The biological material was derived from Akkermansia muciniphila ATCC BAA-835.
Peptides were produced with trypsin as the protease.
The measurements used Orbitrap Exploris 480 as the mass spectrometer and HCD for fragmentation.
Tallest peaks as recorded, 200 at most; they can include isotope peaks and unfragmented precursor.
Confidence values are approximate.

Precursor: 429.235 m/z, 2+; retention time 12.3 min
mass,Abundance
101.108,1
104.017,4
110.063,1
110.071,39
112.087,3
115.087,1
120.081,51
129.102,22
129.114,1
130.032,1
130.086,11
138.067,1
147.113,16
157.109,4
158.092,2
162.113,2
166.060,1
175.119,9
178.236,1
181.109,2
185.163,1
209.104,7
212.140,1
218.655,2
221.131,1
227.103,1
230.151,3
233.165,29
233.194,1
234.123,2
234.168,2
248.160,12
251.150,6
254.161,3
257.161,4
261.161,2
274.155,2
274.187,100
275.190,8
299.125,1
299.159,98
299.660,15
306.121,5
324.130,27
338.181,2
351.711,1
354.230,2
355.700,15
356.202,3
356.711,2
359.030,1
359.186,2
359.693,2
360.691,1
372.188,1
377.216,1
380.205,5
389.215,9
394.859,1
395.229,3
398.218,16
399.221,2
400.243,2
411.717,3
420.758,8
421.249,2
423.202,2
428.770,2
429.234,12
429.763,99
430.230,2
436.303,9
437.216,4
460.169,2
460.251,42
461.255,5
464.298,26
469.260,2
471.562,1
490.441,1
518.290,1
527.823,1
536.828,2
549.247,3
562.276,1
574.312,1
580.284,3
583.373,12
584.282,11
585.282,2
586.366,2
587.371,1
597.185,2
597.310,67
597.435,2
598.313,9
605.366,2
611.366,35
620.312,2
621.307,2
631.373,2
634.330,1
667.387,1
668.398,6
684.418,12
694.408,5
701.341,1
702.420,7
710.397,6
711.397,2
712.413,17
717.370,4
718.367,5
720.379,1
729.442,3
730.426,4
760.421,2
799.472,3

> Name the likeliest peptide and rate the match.
FLHADVR [confident, 99%]

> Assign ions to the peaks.
110.071 = imm. H, 112.087 = imm. R-NH3, 120.081 = imm. F, 129.114 = imm. R, 157.109 = y1-H2O+, 158.092 = y1-NH3+, 175.119 = y1+, 181.109 = internal HA-CO, 209.104 = internal HA, 233.165 = a2+, 234.168 = a2+ isotope, 251.150 = internal LH, 257.161 = y2-NH3+, 261.161 = b2+, 274.187 = y2+, 275.190 = y2+ isotope, 299.159 = y5++, 299.660 = y5++ isotope, 324.130 = internal HAD, 355.700 = y6++, 356.202 = y6++ isotope, 372.188 = y3-NH3+, 380.205 = b3-H2O+, 389.215 = y3+, 398.218 = b3+, 399.221 = b3+ isotope, 423.202 = internal HADV, 429.234 = precursor++, 437.216 = internal LHAD, 460.251 = y4+, 461.255 = y4+ isotope, 469.260 = b4+, 580.284 = y5-NH3+, 584.282 = b5+, 585.282 = b5+ isotope, 597.310 = y5+, 598.313 = y5+ isotope, 710.397 = y6+, 711.397 = y6+ isotope
Probably mixed in: RPPIFTK/2 at m/z 429.76, with 147.113 = y1+, 248.160 = y2+, 254.161 = b2+, 395.229 = y3+, 464.298 = b4+, 605.366 = y5+, 611.366 = b5+, 702.420 = y6+, 712.413 = b6+